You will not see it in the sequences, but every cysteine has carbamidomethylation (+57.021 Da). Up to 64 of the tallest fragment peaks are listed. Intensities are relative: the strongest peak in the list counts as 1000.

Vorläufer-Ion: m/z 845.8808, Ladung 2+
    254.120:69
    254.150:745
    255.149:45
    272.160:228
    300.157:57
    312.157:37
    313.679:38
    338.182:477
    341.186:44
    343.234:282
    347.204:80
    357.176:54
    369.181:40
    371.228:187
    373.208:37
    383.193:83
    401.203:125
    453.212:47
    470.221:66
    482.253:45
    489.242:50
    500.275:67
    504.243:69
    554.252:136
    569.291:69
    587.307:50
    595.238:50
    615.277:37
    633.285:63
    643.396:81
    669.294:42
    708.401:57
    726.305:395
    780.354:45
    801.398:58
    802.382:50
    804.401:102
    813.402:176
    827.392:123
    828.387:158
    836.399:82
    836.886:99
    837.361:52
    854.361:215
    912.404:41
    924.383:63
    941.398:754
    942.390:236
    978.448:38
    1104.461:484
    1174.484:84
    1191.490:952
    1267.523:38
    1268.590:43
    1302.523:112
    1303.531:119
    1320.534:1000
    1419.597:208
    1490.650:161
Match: VTAVESYSQGDTDYR (confident)
Mods: none
Formula: C71H107N19O29
Calculated mass: 1689.7482 Da
Measured neutral mass: 1689.747 Da
Labelled peaks:
    254.120:69 = none
    254.150:745 = b3-H2O
    255.149:45 = none
    272.160:228 = b3
    300.157:57 = int AVE
    312.157:37 = none
    313.679:38 = none
    338.182:477 = y2
    341.186:44 = none
    343.234:282 = a4
    347.204:80 = none
    357.176:54 = none
    369.181:40 = none
    371.228:187 = b4
    373.208:37 = none
    383.193:83 = none
    401.203:125 = int TAVE
    453.212:47 = y3
    470.221:66 = none
    482.253:45 = b5-H2O
    489.242:50 = none
    500.275:67 = b5
    504.243:69 = none
    554.252:136 = y4
    569.291:69 = b6-H2O
    587.307:50 = b6
    595.238:50 = none
    615.277:37 = none
    633.285:63 = none
    643.396:81 = none
    669.294:42 = y5
    708.401:57 = none
    726.305:395 = y6
    780.354:45 = none
    801.398:58 = none
    802.382:50 = none
    804.401:102 = none
    813.402:176 = none
    827.392:123 = none
    828.387:158 = none
    836.399:82 = none
    836.886:99 = parent-H2O²⁺
    837.361:52 = parent-NH3²⁺
    854.361:215 = y7
    912.404:41 = none
    924.383:63 = y8-NH3
    941.398:754 = y8
    942.390:236 = none
    978.448:38 = none
    1104.461:484 = y9
    1174.484:84 = y10-NH3
    1191.490:952 = y10
    1267.523:38 = none
    1268.590:43 = none
    1302.523:112 = y11-H2O
    1303.531:119 = y11-NH3
    1320.534:1000 = y11
    1419.597:208 = y12
    1490.650:161 = y13

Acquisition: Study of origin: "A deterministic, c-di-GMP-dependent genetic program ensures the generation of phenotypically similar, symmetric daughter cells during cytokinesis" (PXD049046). In terms of species, the sample is from Myxococcus xanthus. Recorded for this sample: material: cells; treatment: biotin 100 µM and cephalexin 35 µg/ml; time: 4 h; medium: 1% CTT liquid medium; extract: streptavidin enrichment of biotinylated proteins, on-bead tryptic digest. Protein cleavage by trypsin. Precursors were fragmented using HCD; instrument: Orbitrap Exploris 480.